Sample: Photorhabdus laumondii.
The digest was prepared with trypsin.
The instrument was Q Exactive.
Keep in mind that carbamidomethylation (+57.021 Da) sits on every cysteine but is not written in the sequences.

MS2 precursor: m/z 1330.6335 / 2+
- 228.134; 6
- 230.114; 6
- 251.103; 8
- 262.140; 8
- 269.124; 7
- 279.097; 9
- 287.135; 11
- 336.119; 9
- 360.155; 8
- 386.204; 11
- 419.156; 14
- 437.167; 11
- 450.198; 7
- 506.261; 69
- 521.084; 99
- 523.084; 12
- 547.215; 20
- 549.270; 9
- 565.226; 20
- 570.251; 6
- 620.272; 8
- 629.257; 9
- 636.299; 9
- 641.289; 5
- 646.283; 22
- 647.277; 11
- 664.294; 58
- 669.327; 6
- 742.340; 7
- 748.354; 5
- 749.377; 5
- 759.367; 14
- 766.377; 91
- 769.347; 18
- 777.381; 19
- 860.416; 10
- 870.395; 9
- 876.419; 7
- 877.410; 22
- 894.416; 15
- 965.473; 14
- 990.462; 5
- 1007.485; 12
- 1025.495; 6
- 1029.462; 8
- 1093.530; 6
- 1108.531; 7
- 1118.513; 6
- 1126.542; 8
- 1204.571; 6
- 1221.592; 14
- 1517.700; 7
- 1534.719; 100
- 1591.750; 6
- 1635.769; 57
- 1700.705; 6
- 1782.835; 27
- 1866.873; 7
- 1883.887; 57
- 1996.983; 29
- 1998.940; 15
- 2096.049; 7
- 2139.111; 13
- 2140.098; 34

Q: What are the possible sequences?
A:
1. DYGTQVITFTPTDQQAQPYPFDK (99%)

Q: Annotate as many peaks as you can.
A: 262.14 -> y2 | 506.26 -> y4 | 669.33 -> y5 | 766.38 -> y6 | 965.47 -> y8 | 1093.53 -> y9 | 1221.59 -> y10 | 1534.72 -> y13 | 1635.77 -> y14 | 1782.84 -> y15 | 1883.89 -> y16 | 1996.98 -> y17 | 2096.05 -> y18 | 279.10 -> b2 | 336.12 -> b3 | 437.17 -> b4 | 565.23 -> b5 | 664.29 -> b6 | 777.38 -> b7 | 1025.50 -> b9 | 1126.54 -> b10 | 876.42 -> y7-H2O | 877.41 -> y7-NH3 | 1204.57 -> y10-NH3 | 1517.70 -> y13-NH3 | 419.16 -> b4-H2O | 547.22 -> b5-H2O | 646.28 -> b6-H2O | 759.37 -> b7-H2O | 860.42 -> b8-H2O | 1007.49 -> b9-H2O | 1108.53 -> b10-H2O | 251.10 -> a2 | 636.30 -> a6 | 749.38 -> a7 | 228.13 -> int. QV | 230.11 -> int. TQ | 269.12 -> int. GTQ-H2O | 287.14 -> int. GTQ | 360.16 -> int. PFD | 386.20 -> int. GTQV | 450.20 -> int. YGTQ | 570.25 -> int. PTDQQ | 620.27 -> int. PYPFD | 641.29 -> int. PTDQQA | 647.28 -> b6-H2O 13C

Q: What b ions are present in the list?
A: b2, b3, b4, b5, b6, b7, b9 and b10.

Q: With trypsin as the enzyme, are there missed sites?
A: Zero.